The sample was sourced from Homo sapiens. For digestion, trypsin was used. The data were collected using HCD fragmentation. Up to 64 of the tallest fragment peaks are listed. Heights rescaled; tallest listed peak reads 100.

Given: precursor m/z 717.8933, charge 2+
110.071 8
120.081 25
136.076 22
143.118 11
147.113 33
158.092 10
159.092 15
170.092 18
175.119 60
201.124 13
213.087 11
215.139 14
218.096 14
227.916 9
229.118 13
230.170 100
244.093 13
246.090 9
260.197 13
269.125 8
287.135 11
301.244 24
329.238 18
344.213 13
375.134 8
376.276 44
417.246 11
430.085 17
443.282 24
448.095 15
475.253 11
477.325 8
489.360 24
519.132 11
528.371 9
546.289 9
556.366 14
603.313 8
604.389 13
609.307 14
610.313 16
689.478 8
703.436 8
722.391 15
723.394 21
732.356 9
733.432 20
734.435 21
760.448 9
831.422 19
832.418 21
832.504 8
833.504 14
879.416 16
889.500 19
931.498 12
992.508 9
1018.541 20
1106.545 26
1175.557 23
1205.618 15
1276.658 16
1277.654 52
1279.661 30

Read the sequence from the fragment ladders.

From precursor m/z 717.8933 and charge 2+, the neutral mass comes to 1433.772 Da.

y series read C-terminus first; origin at water plus a proton (19.018):
y1 175.119: +156.101 = R
y3 417.246: +242.127 = a gap, perhaps E + L/I
y4 546.289: +129.043 = E
y 732.356: +186.067 = a gap, perhaps W, or A + D, or E + G
y 879.416: +147.060 = F
y 992.508: +113.092 = L/I
y 1106.545: +114.037 = N
Taking the last y ion from MH+ leaves 328.23 = V with the terminal +229.16

The b series goes from the N-terminus, and its starting value is a proton (1.007):
b1 329.238: +328.231 = V with the terminal +229.16
b2 443.282: +114.044 = N
b3 556.366: +113.084 = L/I
b4 703.436: +147.070 = F
b5 760.448: +57.012 = G
b6 889.500: +129.052 = E
b7 1018.541: +129.041 = E
From the final b ion to the whole peptide (MH+ minus water): 398.23 = an open gap

Together the steps give [+229.1629]-VNLFGEE<gap 242.127>R, with each open stretch written as its mass. Each L may be isoleucine.

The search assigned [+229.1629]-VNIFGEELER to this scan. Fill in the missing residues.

Gap 242.127 -> LE (242.127)
Its calculated mass is 1433.772 Da, and the precursor gives 1433.772.

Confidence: confident
What each peak is:
y1	175.119
y3	417.246
y4	546.289
y6	732.356
y7	879.416
y8	992.508
y9	1106.545
b1	329.238
b2	443.282
b3	556.366
b4	703.436
b5	760.448
b6	889.500
b7	1018.541
y1-NH3	158.092
y2-NH3	287.135
a1	301.244
a3	528.371
F immonium	120.081
tag ion	230.170